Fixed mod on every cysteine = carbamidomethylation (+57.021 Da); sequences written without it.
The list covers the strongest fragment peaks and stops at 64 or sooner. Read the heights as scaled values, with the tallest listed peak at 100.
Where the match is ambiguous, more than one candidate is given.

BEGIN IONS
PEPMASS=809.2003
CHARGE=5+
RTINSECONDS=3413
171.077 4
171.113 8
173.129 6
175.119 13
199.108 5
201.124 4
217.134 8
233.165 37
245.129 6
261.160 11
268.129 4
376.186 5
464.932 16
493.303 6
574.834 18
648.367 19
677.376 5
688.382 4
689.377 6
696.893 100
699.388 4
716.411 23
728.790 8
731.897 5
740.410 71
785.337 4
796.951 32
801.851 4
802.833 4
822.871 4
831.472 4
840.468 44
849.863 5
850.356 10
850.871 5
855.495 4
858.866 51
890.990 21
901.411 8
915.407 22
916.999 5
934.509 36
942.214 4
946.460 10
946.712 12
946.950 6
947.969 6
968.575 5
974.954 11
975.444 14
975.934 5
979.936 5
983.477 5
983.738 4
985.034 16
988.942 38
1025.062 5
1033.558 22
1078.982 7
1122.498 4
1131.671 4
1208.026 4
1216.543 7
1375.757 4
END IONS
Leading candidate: LFDQFFGEHLLESDLFPTSTSLSPFYLRPPSFLR + a calcium ion in place of two protons (+37.947 Da) (site open)
Probability: 90%
From protein: Alpha-crystallin B chain (CRYAB, P02511) | Precursor neutral mass: 4040.965 Da
Peak labels: 175.119 y1 +R | 716.411 y6 | 493.303 y8(2+) +LR | 574.834 y9(2+) +Y | 648.367 y10(2+) +F | 696.893 y11(2+) +P | 464.932 y11(3+) | 740.410 y12(2+) +S | 796.951 y13(2+) +L | 840.468 y14(2+) +S | 890.990 y15(2+) +T | 934.509 y16(2+) +S | 985.034 y17(2+) +T | 1033.558 y18(2+) +P | 689.377 y18(3+) | 261.160 b2 +LF | 376.186 b3 +D | 858.866 b14(2+) | 915.407 b15(2+) +L | 988.942 b16(2+) +F | 699.388 y6-NH3 | 968.575 y8-NH3 | 1375.757 y11-NH3 | 688.382 y11-NH3(2+) | 731.897 y12-NH3(2+) | 849.863 b14-H2O(2+) | 850.356 b14-NH3(2+) | 979.936 b16-H2O(2+) | 1078.982 b18-H2O(2+) | 1122.498 b19-H2O(2+) | 1216.543 b21-H2O(2+) | 233.165 a2 | 171.113 int. PT-CO | 173.129 int. SL-CO | 199.108 int. PT | 201.124 int. SL | 217.134 int. FP-CO | 245.129 int. FP | 677.376 int. PFYLR

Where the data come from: Biological source: Homo sapiens. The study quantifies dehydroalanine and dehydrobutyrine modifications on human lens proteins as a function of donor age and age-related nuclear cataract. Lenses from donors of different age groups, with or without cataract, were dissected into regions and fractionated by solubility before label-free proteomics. The sample: material: lens fiber cells; extract: urea-soluble fraction. Proteins were digested with trypsin. Spectra were recorded on Q Exactive using HCD fragmentation.